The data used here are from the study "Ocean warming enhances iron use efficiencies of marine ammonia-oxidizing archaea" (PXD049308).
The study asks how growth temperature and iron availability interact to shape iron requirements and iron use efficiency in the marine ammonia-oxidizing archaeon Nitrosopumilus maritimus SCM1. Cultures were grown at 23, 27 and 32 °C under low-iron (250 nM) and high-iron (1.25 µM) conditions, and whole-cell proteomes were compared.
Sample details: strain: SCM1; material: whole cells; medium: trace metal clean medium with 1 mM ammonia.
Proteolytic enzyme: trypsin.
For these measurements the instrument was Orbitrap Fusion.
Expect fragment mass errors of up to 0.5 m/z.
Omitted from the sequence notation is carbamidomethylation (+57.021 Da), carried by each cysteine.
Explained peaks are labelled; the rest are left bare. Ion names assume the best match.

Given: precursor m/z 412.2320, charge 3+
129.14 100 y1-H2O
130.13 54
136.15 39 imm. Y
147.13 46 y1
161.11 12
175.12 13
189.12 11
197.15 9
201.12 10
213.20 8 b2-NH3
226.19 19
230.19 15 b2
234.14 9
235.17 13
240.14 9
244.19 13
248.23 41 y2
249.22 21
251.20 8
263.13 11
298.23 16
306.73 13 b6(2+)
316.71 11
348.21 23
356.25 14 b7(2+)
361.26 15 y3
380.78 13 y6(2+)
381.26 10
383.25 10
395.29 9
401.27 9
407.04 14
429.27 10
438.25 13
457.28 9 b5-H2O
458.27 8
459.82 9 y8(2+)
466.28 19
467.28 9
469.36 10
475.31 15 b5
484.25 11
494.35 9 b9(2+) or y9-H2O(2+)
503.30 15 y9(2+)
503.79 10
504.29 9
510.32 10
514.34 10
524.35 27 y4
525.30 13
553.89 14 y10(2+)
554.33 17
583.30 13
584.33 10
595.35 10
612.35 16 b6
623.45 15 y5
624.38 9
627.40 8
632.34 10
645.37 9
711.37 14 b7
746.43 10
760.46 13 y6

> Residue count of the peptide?
11 residues.

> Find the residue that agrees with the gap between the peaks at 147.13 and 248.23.
Gap: 101.10 | Match: threonine (T) | Residue mass: 101.05

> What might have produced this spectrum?
1) KTSSAHVYITK [99%]

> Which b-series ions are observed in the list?
b2, b5, b6 and b7.

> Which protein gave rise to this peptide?
30S ribosomal protein S9 (Nmar_0425, A9A5C2), residues 14 to 24.

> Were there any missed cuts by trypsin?
No cut occurred after K1, so the count is 1.